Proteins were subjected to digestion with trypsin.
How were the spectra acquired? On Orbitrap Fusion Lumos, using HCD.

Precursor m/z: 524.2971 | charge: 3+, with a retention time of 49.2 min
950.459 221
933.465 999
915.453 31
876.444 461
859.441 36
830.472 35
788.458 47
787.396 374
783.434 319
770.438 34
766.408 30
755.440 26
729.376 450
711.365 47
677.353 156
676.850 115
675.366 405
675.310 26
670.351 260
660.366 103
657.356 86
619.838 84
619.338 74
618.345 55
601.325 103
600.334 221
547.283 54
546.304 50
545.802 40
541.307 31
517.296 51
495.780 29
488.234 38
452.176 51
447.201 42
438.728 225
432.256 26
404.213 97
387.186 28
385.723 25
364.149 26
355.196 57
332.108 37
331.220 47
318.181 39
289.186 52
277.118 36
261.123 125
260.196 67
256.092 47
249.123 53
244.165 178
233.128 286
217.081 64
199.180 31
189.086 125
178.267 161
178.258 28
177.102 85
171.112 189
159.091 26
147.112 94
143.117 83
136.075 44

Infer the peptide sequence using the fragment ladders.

Taking the precursor at m/z 524.2971 with its charge of 3+, we get a neutral mass of 1569.869 Da.

The y-ion series, read from the C-terminus, with a start of 19.018 (water plus a proton):
y1 147.112: +128.094 = K
y3 289.186: +142.074 = possibly A + A
y4 404.213: +115.027 = possibly D
y5 517.296: +113.083 = L/I
y6 618.345: +101.049 = T
y7 675.366: +57.021 = G
The last y ion falls 895.51 short of MH+, which corresponds to a gap, not read here

b series | from N-terminus | start H+ (1.007):
b? 541.307: +540.300 = a gap, not read here
b? 670.351: +129.044 = E
b? 783.434: +113.083 = L/I

Across the two ladders, b 783.434 to the complement of y 675.366: 113.08 = L/I

Sequence with mass gaps: [gap 540.300]ELLGTL[gap 115.027][gap 142.074]K. Leu and Ile weigh the same, so both are written L.

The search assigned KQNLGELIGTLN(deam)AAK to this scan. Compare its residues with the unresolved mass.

540.300 = KQNLG (calculated 540.302)
115.027 = N(deam) (calculated 115.027)
142.074 = AA (calculated 142.074)
The peptide's calculated mass is 1569.873 Da.

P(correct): 99%
Labelled peaks: y7 (675.366), b7 (783.434), b6 (670.351), y6-H2O (600.334), y4 (404.213), y1 (147.112), y7-H2O (657.356), b3-H2O²⁺ (177.102), y6 (618.345), y3 (289.186), y5 (517.296), y8-H2O (770.438), b5 (541.307), b7-NH3 (766.408), y4-NH3 (387.186), a7 (755.440), y8-H2O²⁺ (385.723)